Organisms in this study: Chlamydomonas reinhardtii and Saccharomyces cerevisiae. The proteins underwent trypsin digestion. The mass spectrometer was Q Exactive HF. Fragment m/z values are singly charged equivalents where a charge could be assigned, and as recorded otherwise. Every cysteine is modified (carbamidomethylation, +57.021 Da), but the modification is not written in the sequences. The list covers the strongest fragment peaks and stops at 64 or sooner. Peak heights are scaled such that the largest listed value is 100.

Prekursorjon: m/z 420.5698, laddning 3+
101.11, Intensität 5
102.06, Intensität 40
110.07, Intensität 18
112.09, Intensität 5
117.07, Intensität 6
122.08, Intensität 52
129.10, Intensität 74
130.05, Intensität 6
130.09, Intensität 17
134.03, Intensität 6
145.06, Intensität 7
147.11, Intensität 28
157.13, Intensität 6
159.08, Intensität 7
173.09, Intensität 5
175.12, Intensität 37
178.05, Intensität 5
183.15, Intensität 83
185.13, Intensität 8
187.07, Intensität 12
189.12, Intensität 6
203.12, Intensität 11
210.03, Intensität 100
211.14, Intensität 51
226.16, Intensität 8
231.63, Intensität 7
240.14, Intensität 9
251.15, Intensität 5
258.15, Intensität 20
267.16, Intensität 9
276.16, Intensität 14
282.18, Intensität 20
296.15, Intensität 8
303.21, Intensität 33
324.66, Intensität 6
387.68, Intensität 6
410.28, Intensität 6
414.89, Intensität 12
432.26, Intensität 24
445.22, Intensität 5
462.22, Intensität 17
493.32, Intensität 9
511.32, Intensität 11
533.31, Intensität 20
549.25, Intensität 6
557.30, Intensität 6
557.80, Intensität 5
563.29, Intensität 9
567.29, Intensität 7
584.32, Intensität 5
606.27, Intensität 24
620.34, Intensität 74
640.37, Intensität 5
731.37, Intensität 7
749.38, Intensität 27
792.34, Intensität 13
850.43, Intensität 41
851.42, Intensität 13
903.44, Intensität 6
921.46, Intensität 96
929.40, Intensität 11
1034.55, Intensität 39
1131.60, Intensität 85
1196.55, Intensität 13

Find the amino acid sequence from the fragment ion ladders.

The precursor is at m/z 420.5698, its charge is 3+, and its neutral mass is 1258.688 Da.

y ladder, starting at 19.018 for water plus a proton, read from the C-terminus:
y1 175.12: +156.10 = R
y2 303.21: +128.09 = K
y3 432.26: +129.05 = E
y4 533.31: +101.05 = T
y5 620.34: +87.03 = S
y6 749.38: +129.04 = E
y7 850.43: +101.05 = T
y8 921.46: +71.03 = A
y9 1034.55: +113.09 = L/I
y10 1131.60: +97.05 = P
MH+ exceeds the last y ion by 128.09, corresponding to K

Series: b; read from: N-terminus; start: a proton (1.007):
b2 226.16: +225.15 = tentatively K + P, order unknown
b4 410.28: +184.12 = tentatively A + L/I, order unknown
b5 511.32: +101.04 = T
b6 640.37: +129.05 = E

Spectrum assigned to KPLATESTEKR (calc. 1258.688 Da). The ladders do not distinguish L from I.

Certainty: very strong
Peaks accounted for:
175.12  y1+
303.21  y2+
432.26  y3+
533.31  y4+
267.16  y4++
620.34  y5+
749.38  y6+
850.43  y7+
921.46  y8+
1034.55  y9+
1131.60  y10+
226.16  b2+
410.28  b4+
511.32  b5+
640.37  b6+
731.37  y6-H2O+
557.30  y10-H2O++
557.80  y10-NH3++
493.32  b5-H2O+
101.11  a1+
414.89  prec-NH3+++
157.13  int(LA-CO)
173.09  int(AT)
183.15  int(PL-CO)
185.13  int(LA)
211.14  int(PL)
240.14  int(EK-H2O)
258.15  int(EK)
282.18  int(PLA)
102.06  imm E
112.09  imm R-NH3